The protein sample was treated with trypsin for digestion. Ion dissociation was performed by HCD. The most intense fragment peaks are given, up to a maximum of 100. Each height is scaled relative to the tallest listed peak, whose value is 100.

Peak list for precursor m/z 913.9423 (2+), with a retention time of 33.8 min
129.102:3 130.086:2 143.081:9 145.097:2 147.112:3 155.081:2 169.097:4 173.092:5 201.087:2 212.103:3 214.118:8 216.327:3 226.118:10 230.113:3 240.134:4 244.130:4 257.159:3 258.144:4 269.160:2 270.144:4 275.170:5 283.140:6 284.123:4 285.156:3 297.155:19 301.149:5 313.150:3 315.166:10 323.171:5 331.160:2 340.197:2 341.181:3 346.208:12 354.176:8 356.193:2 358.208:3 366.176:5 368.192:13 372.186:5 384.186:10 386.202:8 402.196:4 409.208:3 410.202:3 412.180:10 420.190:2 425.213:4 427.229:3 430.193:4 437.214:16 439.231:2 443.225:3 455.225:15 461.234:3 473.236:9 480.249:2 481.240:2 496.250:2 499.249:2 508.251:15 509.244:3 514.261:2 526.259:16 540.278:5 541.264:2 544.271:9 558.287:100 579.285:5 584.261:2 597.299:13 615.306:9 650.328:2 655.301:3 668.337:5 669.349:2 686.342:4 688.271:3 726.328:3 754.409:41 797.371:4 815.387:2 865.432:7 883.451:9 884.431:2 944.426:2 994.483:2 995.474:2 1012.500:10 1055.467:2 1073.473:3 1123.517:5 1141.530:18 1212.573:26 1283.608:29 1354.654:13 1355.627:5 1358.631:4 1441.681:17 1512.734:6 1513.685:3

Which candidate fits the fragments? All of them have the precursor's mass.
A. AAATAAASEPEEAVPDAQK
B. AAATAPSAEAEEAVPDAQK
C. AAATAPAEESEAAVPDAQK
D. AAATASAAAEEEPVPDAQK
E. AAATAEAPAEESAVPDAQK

It's D: AAATASAAAEEEPVPDAQK.

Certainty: 99%
Annotated peaks:
129.102 y1-H2O+
130.086 y1-NH3+
143.081 b2+
145.097 internal AT-CO
147.112 y1+
155.081 internal AT-H2O
173.092 internal AT
201.087 internal AE
212.103 internal ASA-H2O
214.118 b3+
226.118 internal AAT-H2O
230.113 internal ASA
244.130 internal AAT
257.159 y2-H2O+
258.144 y2-NH3+
275.170 y2+
284.123 internal PDA
297.155 b4-H2O+
301.149 internal ASAA
315.166 b4+
331.160 internal ATAS
346.208 y3+
358.208 a5+
368.192 b5-H2O+
386.202 b5+
409.208 internal PVPD
412.180 internal PDAQ
443.225 y4-H2O+
455.225 b6-H2O+
461.234 y4+
473.236 b6+
526.259 b7-H2O+
540.278 y5-H2O+
541.264 y5-NH3+
544.271 b7+
558.287 y5+
597.299 b8-H2O+
615.306 b8+
668.337 b9-H2O+
686.342 b9+
754.409 y7+
797.371 b10-H2O+
815.387 b10+
865.432 y8-H2O+
883.451 y8+
944.426 b11+
994.483 y9-H2O+
995.474 y9-NH3+
1012.500 y9+
1055.467 b12-H2O+
1073.473 b12+
1123.517 y10-H2O+
1141.530 y10+
1212.573 y11+
1283.608 y12+
1354.654 y13+
1441.681 y14+